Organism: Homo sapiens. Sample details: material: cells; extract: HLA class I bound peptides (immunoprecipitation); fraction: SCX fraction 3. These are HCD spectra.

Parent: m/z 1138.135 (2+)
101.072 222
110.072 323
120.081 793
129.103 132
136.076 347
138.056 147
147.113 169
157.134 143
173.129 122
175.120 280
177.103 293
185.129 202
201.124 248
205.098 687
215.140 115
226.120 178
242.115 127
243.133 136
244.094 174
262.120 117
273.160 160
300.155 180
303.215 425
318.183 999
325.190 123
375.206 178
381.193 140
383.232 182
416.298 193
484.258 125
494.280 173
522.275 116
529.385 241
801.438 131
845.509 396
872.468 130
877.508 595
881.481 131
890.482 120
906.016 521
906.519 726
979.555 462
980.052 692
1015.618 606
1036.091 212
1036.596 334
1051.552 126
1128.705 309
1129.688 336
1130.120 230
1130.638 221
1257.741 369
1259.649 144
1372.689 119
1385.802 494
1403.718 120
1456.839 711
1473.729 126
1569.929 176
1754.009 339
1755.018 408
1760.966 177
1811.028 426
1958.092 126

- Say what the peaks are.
  147.113 y1
303.215 y2
416.298 y3
529.385 y4
845.509 y7
1015.618 y9
1128.705 y10
1257.741 y11
1385.802 y12
1456.839 y13
1569.929 y14
1754.009 y16
877.508 y16^2+
1811.028 y17
906.016 y17^2+
1958.092 y18
979.555 y18^2+
1036.091 y19^2+
205.098 b2
318.183 b3
522.275 b5
890.482 b9
129.103 y1-H2O
801.438 b8-H2O
872.468 b9-H2O
177.103 a2
494.280 a5
157.134 internal LA-CO
173.129 internal SL-CO
185.129 internal LA
201.124 internal SL
215.140 internal EL-CO
242.115 internal GPS
243.133 internal EL
300.155 internal ELG
101.072 Imm-Q
120.081 Imm-F
906.519 y17^2+ 13C
980.052 y18^2+ 13C
1036.596 y19^2+ 13C
1755.018 y16 13C

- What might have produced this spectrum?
  GFLFGPSLAQELGLGC(+57.02)VLIRK
P(correct): 99%